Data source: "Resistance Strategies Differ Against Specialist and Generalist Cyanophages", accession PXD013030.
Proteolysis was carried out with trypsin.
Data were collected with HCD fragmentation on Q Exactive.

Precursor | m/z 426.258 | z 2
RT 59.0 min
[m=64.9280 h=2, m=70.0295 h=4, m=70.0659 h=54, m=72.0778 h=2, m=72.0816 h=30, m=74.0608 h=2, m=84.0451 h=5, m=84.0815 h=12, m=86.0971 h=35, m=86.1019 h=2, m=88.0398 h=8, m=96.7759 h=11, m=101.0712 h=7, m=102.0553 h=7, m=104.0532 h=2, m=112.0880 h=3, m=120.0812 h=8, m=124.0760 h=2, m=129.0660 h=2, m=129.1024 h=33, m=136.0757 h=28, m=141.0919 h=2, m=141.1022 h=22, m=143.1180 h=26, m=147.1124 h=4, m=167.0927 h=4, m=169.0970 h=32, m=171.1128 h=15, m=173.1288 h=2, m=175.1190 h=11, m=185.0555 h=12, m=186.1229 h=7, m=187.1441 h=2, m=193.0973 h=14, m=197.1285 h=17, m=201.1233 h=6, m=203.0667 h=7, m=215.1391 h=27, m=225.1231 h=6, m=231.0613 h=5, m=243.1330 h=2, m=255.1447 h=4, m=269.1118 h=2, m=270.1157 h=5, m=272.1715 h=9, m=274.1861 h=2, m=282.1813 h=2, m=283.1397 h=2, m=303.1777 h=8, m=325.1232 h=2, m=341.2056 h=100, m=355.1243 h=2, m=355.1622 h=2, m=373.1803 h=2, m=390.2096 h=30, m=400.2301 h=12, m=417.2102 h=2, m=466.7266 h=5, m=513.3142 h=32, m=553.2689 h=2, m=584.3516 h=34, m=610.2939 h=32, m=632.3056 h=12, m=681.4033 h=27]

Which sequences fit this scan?
VAPAIQPR - 0.99

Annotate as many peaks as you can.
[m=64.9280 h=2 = n/a, m=70.0295 h=4 = n/a, m=70.0659 h=54 = immonium P, m=72.0778 h=2 = n/a, m=72.0816 h=30 = immonium V, m=74.0608 h=2 = n/a, m=84.0451 h=5 = immonium Q-NH3, m=84.0815 h=12 = n/a, m=86.0971 h=35 = immonium L/I, m=86.1019 h=2 = n/a, m=88.0398 h=8 = n/a, m=96.7759 h=11 = n/a, m=101.0712 h=7 = immonium Q, m=102.0553 h=7 = n/a, m=104.0532 h=2 = n/a, m=112.0880 h=3 = immonium R-NH3, m=120.0812 h=8 = n/a, m=124.0760 h=2 = n/a, m=129.0660 h=2 = n/a, m=129.1024 h=33 = n/a, m=136.0757 h=28 = n/a, m=141.0919 h=2 = n/a, m=141.1022 h=22 = AP-CO internal, m=143.1180 h=26 = a2, m=147.1124 h=4 = n/a, m=167.0927 h=4 = n/a, m=169.0970 h=32 = AP internal, m=171.1128 h=15 = b2, m=173.1288 h=2 = n/a, m=175.1190 h=11 = y1, m=185.0555 h=12 = n/a, m=186.1229 h=7 = n/a, m=187.1441 h=2 = n/a, m=193.0973 h=14 = n/a, m=197.1285 h=17 = n/a, m=201.1233 h=6 = n/a, m=203.0667 h=7 = n/a, m=215.1391 h=27 = n/a, m=225.1231 h=6 = n/a, m=231.0613 h=5 = n/a, m=243.1330 h=2 = n/a, m=255.1447 h=4 = y2-NH3, m=269.1118 h=2 = n/a, m=270.1157 h=5 = n/a, m=272.1715 h=9 = y2, m=274.1861 h=2 = n/a, m=282.1813 h=2 = PAI internal, m=283.1397 h=2 = n/a, m=303.1777 h=8 = n/a, m=325.1232 h=2 = n/a, m=341.2056 h=100 = y6^2, m=355.1243 h=2 = n/a, m=355.1622 h=2 = n/a, m=373.1803 h=2 = n/a, m=390.2096 h=30 = n/a, m=400.2301 h=12 = y3, m=417.2102 h=2 = n/a, m=466.7266 h=5 = n/a, m=513.3142 h=32 = y4, m=553.2689 h=2 = n/a, m=584.3516 h=34 = y5, m=610.2939 h=32 = n/a, m=632.3056 h=12 = n/a, m=681.4033 h=27 = y6]
Another precursor seems to contribute: EIGYSGAR, charge 2, m/z 426.71; its peaks: b2 243.1330, y3 303.1777, y4 390.2096, y5 553.2689, y6 610.2939